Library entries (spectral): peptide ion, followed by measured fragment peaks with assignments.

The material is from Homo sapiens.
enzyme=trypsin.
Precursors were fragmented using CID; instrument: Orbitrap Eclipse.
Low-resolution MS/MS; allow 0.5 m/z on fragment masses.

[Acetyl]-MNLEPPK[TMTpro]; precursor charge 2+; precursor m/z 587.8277
274.74(1%),
288.07(1%) (b2),
323.30(19%),
357.19(3%),
373.11(1%),
401.17(10%) (b3),
402.16(1%) (b3 isotope),
431.96(1%),
451.34(2%) (y1),
496.85(5%),
513.22(2%) (b4-NH3),
529.01(1%),
530.22(77%) (b4),
531.19(11%) (b4 isotope),
548.39(3%) (y2),
578.56(1%),
627.33(1%),
644.50(5%),
645.41(100%) (y3),
646.41(16%) (y3 isotope),
774.47(4%) (y4),
863.46(1%)
Certainty: 99%

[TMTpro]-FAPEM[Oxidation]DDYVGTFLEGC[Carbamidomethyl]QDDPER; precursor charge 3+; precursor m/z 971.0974
401.24(32%) (y3),
402.25(10%) (y3 isotope),
451.33(10%),
452.31(14%) (b1),
516.25(10%) (y4),
523.31(24%) (b2),
524.28(11%) (b2 isotope),
609.99(6%) (y10++),
631.33(15%) (y5),
632.30(7%) (y5 isotope),
645.57(14%),
649.49(6%),
685.99(6%),
691.27(6%),
695.09(34%) (b9++),
723.52(10%) (b10++),
749.40(7%) (b4),
753.50(14%) (y13-H2O++),
759.40(14%) (y6),
760.31(6%) (y6 isotope),
762.55(16%) (y13++),
763.45(10%),
764.67(13%),
765.57(22%),
766.47(9%),
773.77(10%) (b11++),
774.49(20%),
803.32(8%),
811.67(7%),
812.39(7%),
825.36(9%),
838.65(100%) (b12-H2O++),
839.45(28%),
843.45(6%),
845.69(6%),
847.67(20%) (b12++),
849.66(7%),
867.48(8%),
871.98(8%),
881.64(7%),
894.69(7%),
895.55(11%),
896.50(9%),
903.76(15%),
904.60(39%),
906.35(9%),
907.31(6%),
910.91(6%),
919.38(19%) (y7),
920.35(10%) (y7 isotope),
921.47(11%),
935.08(14%),
935.94(8%),
938.71(7%),
939.66(7%),
940.70(29%),
941.59(6%),
942.48(6%),
944.49(8%),
945.31(6%),
946.42(8%),
949.73(46%),
950.76(9%),
951.54(6%),
953.51(28%),
954.39(6%),
960.21(9%),
1010.52(7%),
1050.36(6%),
1105.45(27%) (y9),
1106.44(23%) (y9 isotope),
1107.43(9%),
1111.55(6%),
1123.44(7%),
1124.49(9%),
1126.59(18%) (b7),
1127.54(7%) (b7 isotope),
1135.45(11%),
1143.68(10%),
1190.14(7%),
1218.51(17%) (y10),
1219.53(18%),
1220.44(7%),
1236.66(9%),
1237.56(6%),
1247.33(10%),
1247.97(7%),
1256.73(12%),
1289.54(13%) (b8),
1290.56(15%),
1291.56(9%),
1365.61(7%) (y11),
1388.64(30%) (b9),
1389.62(42%),
1390.67(11%),
1506.63(7%) (y13-NH3),
1524.62(11%),
1546.67(7%) (b11),
1547.69(9%),
1807.86(6%)
Certainty: 99%

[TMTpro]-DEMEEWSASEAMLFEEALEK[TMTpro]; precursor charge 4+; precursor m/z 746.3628
433.24(8%),
451.28(46%) (y1),
452.27(13%) (y1 isotope),
508.28(7%),
514.22(12%),
538.55(13%),
544.33(7%),
546.32(10%),
562.51(11%),
564.51(6%),
576.40(7%),
579.46(11%),
580.30(27%) (y2),
581.24(8%) (y2 isotope),
585.34(12%),
597.45(9%),
599.34(8%),
606.42(10%),
615.36(19%),
627.22(8%),
631.46(9%),
632.90(43%),
641.91(9%),
645.34(11%),
647.44(15%),
655.40(10%),
656.32(7%),
659.38(26%),
663.14(7%),
664.84(10%),
666.02(7%),
672.02(11%),
676.47(12%),
680.15(8%),
685.23(9%),
686.49(9%),
691.52(8%),
692.23(8%),
693.31(13%) (y3),
694.40(9%),
695.40(7%),
697.41(7%),
699.54(7%),
700.24(73%),
701.36(8%),
702.36(12%),
703.62(11%),
707.30(16%),
708.12(14%),
710.25(22%),
711.34(20%),
713.31(13%),
714.53(21%),
715.48(8%),
718.52(18%),
722.20(10%),
723.59(10%),
724.63(11%),
726.14(13%),
727.37(7%),
728.31(100%),
729.30(20%),
730.21(7%),
734.54(8%),
737.09(8%),
764.56(7%) (y4),
776.41(9%),
785.65(32%) (b11++),
788.46(8%),
796.19(8%),
797.49(8%),
801.73(14%),
802.53(8%),
803.56(7%),
807.27(18%),
808.15(10%),
809.35(7%),
812.18(8%),
828.80(11%),
834.30(7%),
838.68(7%),
842.02(7%),
844.60(10%),
845.68(8%),
846.87(14%),
851.10(37%) (y12++ or b12++),
851.96(7%),
860.66(10%),
864.88(9%),
872.92(7%),
886.72(9%) (y13++),
893.60(12%) (y5),
907.66(17%) (b13++),
908.49(8%),
938.43(12%) (b5),
948.08(7%),
971.58(10%),
980.72(8%),
1145.48(8%) (b17++),
1202.19(7%) (b18++)
Certainty: 99%